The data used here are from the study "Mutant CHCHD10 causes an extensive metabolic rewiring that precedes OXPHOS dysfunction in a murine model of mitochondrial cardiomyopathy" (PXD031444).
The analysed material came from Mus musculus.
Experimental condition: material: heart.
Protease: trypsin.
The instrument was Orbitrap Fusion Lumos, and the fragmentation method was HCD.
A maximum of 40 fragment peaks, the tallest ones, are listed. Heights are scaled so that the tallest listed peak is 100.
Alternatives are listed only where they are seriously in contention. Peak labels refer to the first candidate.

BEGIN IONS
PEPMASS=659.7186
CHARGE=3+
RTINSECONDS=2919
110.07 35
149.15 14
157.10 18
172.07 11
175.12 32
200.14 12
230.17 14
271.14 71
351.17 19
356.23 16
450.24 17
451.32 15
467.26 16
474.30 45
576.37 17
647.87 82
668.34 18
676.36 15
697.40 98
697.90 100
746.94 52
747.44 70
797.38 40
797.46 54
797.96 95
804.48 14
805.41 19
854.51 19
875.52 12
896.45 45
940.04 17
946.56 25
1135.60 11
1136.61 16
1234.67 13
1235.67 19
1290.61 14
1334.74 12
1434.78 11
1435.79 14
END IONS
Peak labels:
b2	157.10
int. GN	172.07
y1	175.12
b3	271.14
b5-H2O	467.26
y4	474.30
y9^2	647.87
y6	676.36
y10^2	697.40
y10^2+i	697.90
y11^2	746.94
y11^2+i	747.44
y12^2	797.46
y12^2+i	797.96
y7	805.41
Hits:
#1 VGNLTVVGK(tmtpro)ESDSVLR | 99%
Elemental formula: C79[13C]7H150N22[15N]2O28 | Mass error: +5.7 ppm | Intensity explained: 63% | Cleavages seen: 10 of 15 | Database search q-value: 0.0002 | From protein: Aspartate aminotransferase, cytoplasmic (Got1, P05201) | Position in protein: 268-283